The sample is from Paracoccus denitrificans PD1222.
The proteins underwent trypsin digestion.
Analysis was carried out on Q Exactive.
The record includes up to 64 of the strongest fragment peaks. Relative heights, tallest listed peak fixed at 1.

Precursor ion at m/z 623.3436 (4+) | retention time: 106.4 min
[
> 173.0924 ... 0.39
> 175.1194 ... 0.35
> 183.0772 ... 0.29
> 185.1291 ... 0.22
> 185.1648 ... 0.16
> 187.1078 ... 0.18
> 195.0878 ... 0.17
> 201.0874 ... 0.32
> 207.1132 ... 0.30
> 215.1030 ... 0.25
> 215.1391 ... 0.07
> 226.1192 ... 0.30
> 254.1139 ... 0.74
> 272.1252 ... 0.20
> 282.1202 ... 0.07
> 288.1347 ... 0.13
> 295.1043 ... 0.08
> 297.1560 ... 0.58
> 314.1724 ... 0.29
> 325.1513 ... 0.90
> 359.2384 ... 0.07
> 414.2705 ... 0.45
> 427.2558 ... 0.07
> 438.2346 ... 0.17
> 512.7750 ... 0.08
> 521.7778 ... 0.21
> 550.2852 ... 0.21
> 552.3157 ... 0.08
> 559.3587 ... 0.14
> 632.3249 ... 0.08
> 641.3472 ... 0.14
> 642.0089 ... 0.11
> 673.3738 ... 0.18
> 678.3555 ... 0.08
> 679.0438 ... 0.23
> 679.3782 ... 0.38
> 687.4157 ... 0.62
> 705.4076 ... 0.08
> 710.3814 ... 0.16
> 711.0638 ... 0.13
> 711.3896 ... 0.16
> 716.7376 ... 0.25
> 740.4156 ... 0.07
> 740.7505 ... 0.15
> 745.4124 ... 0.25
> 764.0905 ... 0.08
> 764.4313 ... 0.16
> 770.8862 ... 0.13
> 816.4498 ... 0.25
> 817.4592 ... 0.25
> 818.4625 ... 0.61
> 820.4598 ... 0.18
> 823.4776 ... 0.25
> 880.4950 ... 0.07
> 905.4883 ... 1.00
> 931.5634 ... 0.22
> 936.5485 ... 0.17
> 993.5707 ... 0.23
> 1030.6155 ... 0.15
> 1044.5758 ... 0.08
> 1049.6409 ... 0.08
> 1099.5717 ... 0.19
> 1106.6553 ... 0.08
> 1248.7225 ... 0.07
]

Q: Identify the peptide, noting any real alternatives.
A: EAAALIDRPLDLIGHSMGATVALR
Chance of being right: 99%

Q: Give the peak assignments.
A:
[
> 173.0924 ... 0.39 a2
> 175.1194 ... 0.35 y1
> 183.0772 ... 0.29 b2-H2O
> 185.1291 ... 0.22 internal AL
> 185.1648 ... 0.16 unassigned
> 187.1078 ... 0.18 unassigned
> 195.0878 ... 0.17 internal GH
> 201.0874 ... 0.32 b2
> 207.1132 ... 0.30 unassigned
> 215.1030 ... 0.25 unassigned
> 215.1391 ... 0.07 unassigned
> 226.1192 ... 0.30 unassigned
> 254.1139 ... 0.74 b3-H2O
> 272.1252 ... 0.20 b3
> 282.1202 ... 0.07 internal GHS
> 288.1347 ... 0.13 unassigned
> 295.1043 ... 0.08 unassigned
> 297.1560 ... 0.58 unassigned
> 314.1724 ... 0.29 unassigned
> 325.1513 ... 0.90 b4-H2O
> 359.2384 ... 0.07 y3
> 414.2705 ... 0.45 unassigned
> 427.2558 ... 0.07 unassigned
> 438.2346 ... 0.17 b5-H2O
> 512.7750 ... 0.08 y10-H2O²⁺
> 521.7778 ... 0.21 y10²⁺
> 550.2852 ... 0.21 y11²⁺
> 552.3157 ... 0.08 unassigned
> 559.3587 ... 0.14 y5
> 632.3249 ... 0.08 unassigned
> 641.3472 ... 0.14 y18³⁺
> 642.0089 ... 0.11 unassigned
> 673.3738 ... 0.18 unassigned
> 678.3555 ... 0.08 b20³⁺
> 679.0438 ... 0.23 y19³⁺
> 679.3782 ... 0.38 y19³⁺ iso1
> 687.4157 ... 0.62 y7
> 705.4076 ... 0.08 unassigned
> 710.3814 ... 0.16 unassigned
> 711.0638 ... 0.13 unassigned
> 711.3896 ... 0.16 unassigned
> 716.7376 ... 0.25 y20³⁺
> 740.4156 ... 0.07 y21³⁺
> 740.7505 ... 0.15 y21³⁺ iso1
> 745.4124 ... 0.25 unassigned
> 764.0905 ... 0.08 y22³⁺
> 764.4313 ... 0.16 y22³⁺ iso1
> 770.8862 ... 0.13 unassigned
> 816.4498 ... 0.25 unassigned
> 817.4592 ... 0.25 unassigned
> 818.4625 ... 0.61 y8
> 820.4598 ... 0.18 unassigned
> 823.4776 ... 0.25 unassigned
> 880.4950 ... 0.07 unassigned
> 905.4883 ... 1.00 y9
> 931.5634 ... 0.22 unassigned
> 936.5485 ... 0.17 unassigned
> 993.5707 ... 0.23 unassigned
> 1030.6155 ... 0.15 unassigned
> 1044.5758 ... 0.08 unassigned
> 1049.6409 ... 0.08 unassigned
> 1099.5717 ... 0.19 y11
> 1106.6553 ... 0.08 unassigned
> 1248.7225 ... 0.07 unassigned
]

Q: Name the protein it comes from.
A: Alpha/beta hydrolase fold protein (Pden_3821, A1B8P3), residues 71 to 94.

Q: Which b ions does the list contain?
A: b2, b3 and b20.

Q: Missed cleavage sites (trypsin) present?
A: Missed cleavages: none.

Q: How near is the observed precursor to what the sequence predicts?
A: Referenced to the computed m/z of 623.3429, the error is +1.1 ppm.